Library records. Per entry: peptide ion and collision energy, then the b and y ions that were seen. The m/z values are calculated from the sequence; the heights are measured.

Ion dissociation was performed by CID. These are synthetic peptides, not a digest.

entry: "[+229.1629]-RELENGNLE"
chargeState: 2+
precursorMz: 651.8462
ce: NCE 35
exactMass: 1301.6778
mz: [261.145,379.224,386.271,436.245,464.756,515.314,521.778,546.252,578.320,628.398,675.294,757.441,788.378,871.484,928.505,1042.548,1155.632]
i: [0.03,0.10,0.06,0.11,0.08,0.10,1.00,0.04,0.84,0.12,0.01,0.14,0.02,0.04,0.04,0.17,0.03]
label: ["y2","b4 2+","b1","b5 2+","b6 2+","b2","b7 2+","y5","b8 2+","b3","y6","b4","y7","b5","b6","b7","b8"]

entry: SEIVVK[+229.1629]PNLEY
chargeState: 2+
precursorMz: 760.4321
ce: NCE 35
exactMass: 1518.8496
mz: [330.166,429.234,496.784,528.303,546.319,595.853,605.374,635.304,652.395,669.895,716.916,885.561,982.613,992.561,1091.630,1096.656,1190.698,1209.740]
i: [0.08,0.10,0.01,0.10,0.02,0.07,0.04,0.86,0.09,0.52,0.03,1.00,0.06,0.33,0.17,0.01,0.04,0.03]
label: ["b3","b4","y6 2+","b5","y7 2+","y8 2+","b9 2+","y5","y9 2+","b10 2+","y10 2+","b6","b7","y6","y7","b8","y8","b9"]

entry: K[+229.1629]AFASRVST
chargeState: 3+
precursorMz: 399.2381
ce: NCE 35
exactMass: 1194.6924
mz: [120.066,207.098,288.689,306.166,310.672,324.208,367.724,384.206,429.302,445.774,495.308,538.824,549.299,576.371,620.336]
i: [0.29,0.12,0.35,0.35,0.53,0.65,0.29,1.00,0.94,0.35,0.65,0.76,0.53,0.41,0.35]
label: ["y1","y2","b3 2+","y3","y6 2+","b4 2+","b5 2+","y7 2+","b2","b6 2+","b7 2+","b8 2+","y5","b3","y6"]

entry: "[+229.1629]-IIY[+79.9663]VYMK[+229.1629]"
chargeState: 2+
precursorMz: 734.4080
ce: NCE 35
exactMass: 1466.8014
mz: [343.254,376.276,456.338,506.742,507.316,563.284,670.380,699.368,769.448,798.436,961.500,1012.478,1092.540,1125.562]
i: [0.54,1.00,0.26,0.13,0.20,0.07,0.72,0.40,0.18,0.26,0.23,0.37,0.55,0.78]
label: ["b1","y1","b2","y5 2+","y2","y6 2+","y3","b3","y4","b4","b5","y5","b6","y6"]

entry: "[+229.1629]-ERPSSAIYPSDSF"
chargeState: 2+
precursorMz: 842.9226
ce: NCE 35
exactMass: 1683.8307
mz: [359.213,429.238,485.780,515.314,552.230,567.311,615.838,659.354,715.293,716.867,760.383,828.377,857.468,970.552,1133.615,1170.531,1326.632,1432.727]
i: [0.02,0.02,0.05,0.02,0.19,0.13,0.04,0.04,0.12,1.00,0.16,0.02,0.04,0.20,0.46,0.01,0.01,0.01]
label: ["b1","b6 2+","b7 2+","b2","y5","b8 2+","b9 2+","b10 2+","y6","b11 2+","b12 2+","y7","b6","b7","b8","y11","y12","b11"]

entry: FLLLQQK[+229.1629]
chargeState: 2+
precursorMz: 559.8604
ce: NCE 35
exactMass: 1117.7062
mz: [261.160,373.242,374.244,376.276,429.784,486.326,487.328,504.334,615.386,632.393,743.445,745.477,858.561,971.645]
i: [0.32,0.12,0.48,0.82,0.51,0.12,0.59,0.99,0.44,1.00,0.27,0.48,0.24,0.07]
label: ["b2","y4 2+","b3","y1","y5 2+","y6 2+","b4","y2","b5","y3","b6","y4","y5","y6"]

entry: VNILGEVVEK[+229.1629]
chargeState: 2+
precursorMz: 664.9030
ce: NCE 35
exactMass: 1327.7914
mz: [214.119,327.203,376.276,416.753,440.287,497.308,501.805,505.318,558.347,604.387,615.369,626.351,703.455,725.419,824.488,832.498,889.519,953.530,1002.603,1115.687]
i: [0.09,0.20,0.60,0.01,0.14,0.05,0.05,0.85,0.17,1.00,0.08,0.39,0.39,0.43,0.40,0.14,0.47,0.28,0.16,0.01]
label: ["b2","b3","y1","y5 2+","b4","b5","y7 2+","y2","y8 2+","y3","y9 2+","b6","y4","b7","b8","y5","y6","b9","y7","y8"]

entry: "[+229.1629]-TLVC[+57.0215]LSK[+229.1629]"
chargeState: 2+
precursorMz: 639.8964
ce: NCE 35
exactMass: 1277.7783
mz: [331.218,376.276,444.302,463.308,543.370,576.392,703.401,736.422,816.485,835.491,903.517,948.575]
i: [0.31,0.20,0.53,0.39,0.58,0.29,0.32,1.00,0.23,0.68,0.19,0.49]
label: ["b1","y1","b2","y2","b3","y3","b4","y4","b5","y5","b6","y6"]

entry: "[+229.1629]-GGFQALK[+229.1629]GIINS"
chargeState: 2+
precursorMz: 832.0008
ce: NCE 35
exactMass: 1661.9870
mz: [344.213,430.774,491.282,580.863,586.864,609.374,619.340,660.398,665.916,688.909,690.377,722.458,779.479,803.461,860.540,973.624,1044.661,1160.719,1172.720,1319.788,1330.825]
i: [0.02,0.05,0.02,0.12,0.02,0.18,0.05,0.01,0.36,0.02,0.06,0.38,0.40,1.00,0.04,0.02,0.04,0.02,0.01,0.02,0.01]
label: ["b2","y6 2+","b3","b7 2+","y9 2+","b8 2+","b4","y10 2+","b9 2+","y11 2+","b5","b10 2+","b11 2+","b6","y6","y7","y8","b7","y9","y10","b9"]

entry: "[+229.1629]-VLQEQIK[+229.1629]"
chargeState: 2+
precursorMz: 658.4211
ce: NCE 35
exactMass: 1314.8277
mz: [329.239,376.276,442.323,489.360,570.381,617.418,699.424,746.461,827.482,874.520,940.567,987.604]
i: [0.53,0.61,0.39,0.24,0.41,0.41,0.42,0.41,0.40,0.50,0.43,1.00]
label: ["b1","y1","b2","y2","b3","y3","b4","y4","b5","y5","b6","y6"]

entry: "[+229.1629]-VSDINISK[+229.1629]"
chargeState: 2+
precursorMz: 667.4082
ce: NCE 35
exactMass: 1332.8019
mz: [329.239,376.276,416.271,459.777,463.308,531.298,576.392,644.382,690.435,758.425,803.519,871.509,918.546,958.541,1005.578]
i: [0.17,0.14,0.08,0.03,0.31,1.00,0.13,0.17,0.24,0.21,0.81,0.18,0.09,0.08,0.39]
label: ["b1","y1","b2","y6 2+","y2","b3","y3","b4","y4","b5","y5","b6","y6","b7","y7"]

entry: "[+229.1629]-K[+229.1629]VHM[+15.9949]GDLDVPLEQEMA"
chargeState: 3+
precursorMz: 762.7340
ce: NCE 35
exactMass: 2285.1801
mz: [478.197,571.823,587.428,607.239,628.365,685.879,686.497,720.323,735.413,783.939,800.853,817.376,823.555,840.481,905.003,916.444,969.032,970.591,1027.612,1033.553]
i: [0.01,0.05,0.04,0.01,0.05,0.20,0.18,0.03,1.00,0.03,0.01,0.15,0.01,0.23,0.38,0.03,0.18,0.04,0.01,0.23]
label: ["y4","b6 2+","b1","y5","b7 2+","b8 2+","b2","y6","b9 2+","b10 2+","y14 2+","y7","b3","b11 2+","b12 2+","y8","b13 2+","b4","b5","b14 2+"]

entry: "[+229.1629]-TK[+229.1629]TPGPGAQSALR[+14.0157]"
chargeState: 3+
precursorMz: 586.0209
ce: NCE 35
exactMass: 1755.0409
mz: [189.135,230.648,302.219,330.195,331.218,344.742,358.706,373.256,395.265,407.233,435.743,443.792,460.288,472.302,484.270,520.829,534.793,549.340,648.887,659.383,688.476,692.403,713.422,716.405,727.922,784.464,789.523,813.458,870.479,886.576,943.598,967.532,1068.580,1097.672,1168.709]
i: [0.23,0.24,0.03,0.16,0.13,0.21,0.02,0.24,0.76,0.22,0.03,0.03,0.12,0.61,0.32,0.10,0.15,0.31,0.36,0.06,0.07,0.37,0.34,0.16,1.00,0.87,0.21,0.33,0.16,0.02,0.10,0.54,0.07,0.02,0.02]
label: ["y1","y4 2+","y2","y6 2+","b1","b2 2+","y7 2+","y3","b3 2+","y8 2+","y9 2+","b4 2+","y4","b5 2+","y10 2+","b6 2+","y11 2+","b7 2+","b9 2+","y6","b2","b10 2+","y12 2+","y7","b11 2+","b12 2+","b3","y8","y9","b4","b5","y10","y11","b7","b8"]